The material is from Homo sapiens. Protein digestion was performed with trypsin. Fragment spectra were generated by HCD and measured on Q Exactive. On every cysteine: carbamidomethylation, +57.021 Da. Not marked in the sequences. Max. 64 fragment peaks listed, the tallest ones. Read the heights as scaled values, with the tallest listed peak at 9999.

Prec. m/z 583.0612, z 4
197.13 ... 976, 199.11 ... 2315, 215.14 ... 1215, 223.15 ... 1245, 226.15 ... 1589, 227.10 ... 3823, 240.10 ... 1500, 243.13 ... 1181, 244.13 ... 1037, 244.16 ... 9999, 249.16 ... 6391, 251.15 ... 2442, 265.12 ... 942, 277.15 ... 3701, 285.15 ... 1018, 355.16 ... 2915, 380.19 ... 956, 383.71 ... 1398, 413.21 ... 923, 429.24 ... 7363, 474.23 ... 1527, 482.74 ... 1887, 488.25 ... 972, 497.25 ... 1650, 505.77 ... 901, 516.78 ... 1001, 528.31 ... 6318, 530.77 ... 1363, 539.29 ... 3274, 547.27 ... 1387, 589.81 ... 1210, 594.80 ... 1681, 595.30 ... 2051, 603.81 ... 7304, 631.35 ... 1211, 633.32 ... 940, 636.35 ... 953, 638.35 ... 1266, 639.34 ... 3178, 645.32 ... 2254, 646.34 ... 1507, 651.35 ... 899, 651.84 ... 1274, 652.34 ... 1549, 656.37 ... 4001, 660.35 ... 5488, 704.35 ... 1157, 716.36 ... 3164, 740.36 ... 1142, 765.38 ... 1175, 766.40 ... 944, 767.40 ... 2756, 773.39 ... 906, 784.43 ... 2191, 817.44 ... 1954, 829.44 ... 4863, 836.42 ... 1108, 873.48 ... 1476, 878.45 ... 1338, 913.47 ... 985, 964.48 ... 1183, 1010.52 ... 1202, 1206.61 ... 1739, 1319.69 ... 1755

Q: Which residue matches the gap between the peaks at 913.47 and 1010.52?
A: The observed gap, 97.05, agrees with the residue mass of proline (P), 97.05.

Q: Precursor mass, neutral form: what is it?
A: It comes to 2328.216 Da, via (m/z − 1.00728) × 4.

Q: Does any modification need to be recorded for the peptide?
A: No modification to report.

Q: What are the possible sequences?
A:
1. HLEKQEAQLELPEQQVGQPK, firm, 99%

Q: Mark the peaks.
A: int PE-CO 199.11 | int LE-CO 215.14 | a2+ 223.15 | y2-H2O+ 226.15 | int PE 227.10 | int LE 243.13 | y2+ 244.16 | b2+ 251.15 | int QVG 285.15 | int PEQ 355.16 | b3+ 380.19 | int QQVG 413.21 | y4+ 429.24 | b8-NH3++ 474.23 | b8++ 482.74 | y9-NH3++ 497.25 | y9++ 505.77 | y5+ 528.31 | b9-NH3++ 530.77 | b9++ 539.29 | b10-H2O++ 594.80 | b10-NH3++ 595.30 | b10++ 603.81 | b5+ 636.35 | y6-NH3+ 639.34 | b11-H2O++ 651.35 | b11-NH3++ 651.84 | b11-NH3++ isotope 652.34 | y6+ 656.37 | b11++ 660.35 | b6+ 765.38 | y7-NH3+ 767.40 | b13++ 773.39 | y7+ 784.43 | b7+ 836.42 | y8+ 913.47 | b8+ 964.48 | y9+ 1010.52 | b10+ 1206.61 | b11+ 1319.69

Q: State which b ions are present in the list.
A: b2, b3, b5, b6, b7, b8, b9, b10, b11 and b13.

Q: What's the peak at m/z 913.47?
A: The peak at m/z 913.47 belongs to y8+, i.e. the last 8 residues (EQQVGQPK), charge 1+.